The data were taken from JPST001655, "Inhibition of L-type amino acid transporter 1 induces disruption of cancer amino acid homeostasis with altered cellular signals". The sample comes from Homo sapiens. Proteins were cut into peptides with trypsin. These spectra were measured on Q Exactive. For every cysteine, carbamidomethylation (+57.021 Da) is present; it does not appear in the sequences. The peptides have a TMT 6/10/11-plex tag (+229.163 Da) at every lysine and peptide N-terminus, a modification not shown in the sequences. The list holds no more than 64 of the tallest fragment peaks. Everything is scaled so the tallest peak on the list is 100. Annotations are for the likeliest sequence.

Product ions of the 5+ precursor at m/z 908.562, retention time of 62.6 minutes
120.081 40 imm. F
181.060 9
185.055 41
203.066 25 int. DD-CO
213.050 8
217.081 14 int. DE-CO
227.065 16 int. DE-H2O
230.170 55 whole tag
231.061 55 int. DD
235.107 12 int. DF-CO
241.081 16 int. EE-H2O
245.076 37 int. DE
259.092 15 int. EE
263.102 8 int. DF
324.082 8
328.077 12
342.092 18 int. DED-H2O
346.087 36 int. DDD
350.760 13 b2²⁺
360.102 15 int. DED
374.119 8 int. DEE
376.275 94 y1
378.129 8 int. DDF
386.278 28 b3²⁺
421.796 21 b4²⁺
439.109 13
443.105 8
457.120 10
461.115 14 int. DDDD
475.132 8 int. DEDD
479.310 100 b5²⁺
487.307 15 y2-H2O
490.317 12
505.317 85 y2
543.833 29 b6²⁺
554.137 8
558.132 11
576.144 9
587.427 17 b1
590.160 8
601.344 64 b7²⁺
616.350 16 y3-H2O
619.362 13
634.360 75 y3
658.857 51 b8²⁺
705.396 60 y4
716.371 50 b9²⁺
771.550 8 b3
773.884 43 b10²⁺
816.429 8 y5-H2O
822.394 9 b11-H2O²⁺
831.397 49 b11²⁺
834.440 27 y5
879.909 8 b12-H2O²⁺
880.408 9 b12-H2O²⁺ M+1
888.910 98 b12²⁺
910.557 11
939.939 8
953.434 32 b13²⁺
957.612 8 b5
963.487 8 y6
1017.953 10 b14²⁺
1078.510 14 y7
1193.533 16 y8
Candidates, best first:
1. KLAADEDDDDDDEEDDDEDDDDDDFDDEEAEEK (confident, 99%)
Molecular formula: C172[13C]12H267N38[15N]3O92; Calculated mass: 4537.7788 Da; Matched intensity: 89%; Backbone bonds with an ion: 22 of 32; From protein: Nucleophosmin (NPM1, P06748); Protein positions: 157-189; Organism: Homo sapiens; Neutral mass: 4537.774 Da